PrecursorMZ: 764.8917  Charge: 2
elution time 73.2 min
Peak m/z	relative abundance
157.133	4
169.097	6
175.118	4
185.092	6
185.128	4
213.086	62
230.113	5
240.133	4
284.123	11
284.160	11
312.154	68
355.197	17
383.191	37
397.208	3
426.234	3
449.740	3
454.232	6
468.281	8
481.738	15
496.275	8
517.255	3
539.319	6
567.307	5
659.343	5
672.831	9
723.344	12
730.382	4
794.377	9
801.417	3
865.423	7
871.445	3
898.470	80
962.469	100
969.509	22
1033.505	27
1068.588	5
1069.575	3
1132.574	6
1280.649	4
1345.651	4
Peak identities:
* 157.133 = a_2
* 175.118 = y_1
* 185.128 = b_2
* 240.133 = int APA
* 284.123 = int APD
* 312.154 = int PDV
* 383.191 = int APDV
* 397.208 = b_4
* 449.740 = y_10-CH4SO²⁺
* 468.281 = a_5
* 481.738 = y_10²⁺
* 496.275 = b_5
* 517.255 = y_11²⁺
* 539.319 = a_6
* 567.307 = b_6
* 659.343 = y_7-CH4SO
* 672.831 = y_14²⁺
* 723.344 = y_7
* 730.382 = y_8-CH4SO
* 794.377 = y_8
* 801.417 = y_9-CH4SO
* 865.423 = y_9
* 898.470 = y_10-CH4SO
* 962.469 = y_10
* 969.509 = y_11-CH4SO
* 1033.505 = y_11
* 1132.574 = y_12
* 1280.649 = y_14-CH4SO
What it could be: {"LAPDVAPAAGSGM[Oxidation]SLR": "secure"}
PTMs: oxidation on M13 | Formula: C64H109N19O22S | Calculated monoisotopic mass: 1527.7715 Da | Share of listed intensity explained: 78% | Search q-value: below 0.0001 | Protein's organism: Pseudomonas aeruginosa | Measured neutral mass: 1527.769 Da | Order not fixed by the main ion series: L1-A2, P3-D4, G10-L15

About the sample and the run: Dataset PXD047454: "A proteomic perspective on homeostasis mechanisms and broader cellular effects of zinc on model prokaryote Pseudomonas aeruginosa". The sample was prepared from Pseudomonas aeruginosa PAO1. Sample details: material: cells; medium: M9 minimal medium; time: 16 h (mid-log phase). The digest was prepared with trypsin. Tandem mass spectra were obtained on Q Exactive.